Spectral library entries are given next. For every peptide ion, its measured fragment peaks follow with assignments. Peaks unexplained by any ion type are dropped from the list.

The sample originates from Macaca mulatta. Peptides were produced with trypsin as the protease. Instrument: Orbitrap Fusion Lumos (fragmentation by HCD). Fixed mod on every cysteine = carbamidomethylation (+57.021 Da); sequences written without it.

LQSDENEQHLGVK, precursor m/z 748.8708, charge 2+
129.10	7	y1-H2O
130.09	5	y1-NH3
147.11	9	y1
225.12	17	b2-NH3
242.15	38	b2
303.20	20	y3
329.18	6	b3
416.29	12	y4
444.21	4	b4
553.35	15	y5
628.30	10	y11++
681.40	8	y6
683.32	7	y12-H2O++
683.82	19	y12-NH3++
692.33	7	y12++
739.86	8	precursor-H2O++
740.37	9	precursor-NH3++
810.45	9	y7
924.49	16	y8
1035.53	5	y9-H2O
1053.53	13	y9
1081.47	4	b9
1168.56	14	y10
1194.53	6	b10
1237.59	6	y11-H2O
1238.58	9	y11-NH3
1255.59	100	y11
1350.65	5	b12
1366.61	5	y12-NH3
Reliability: 99%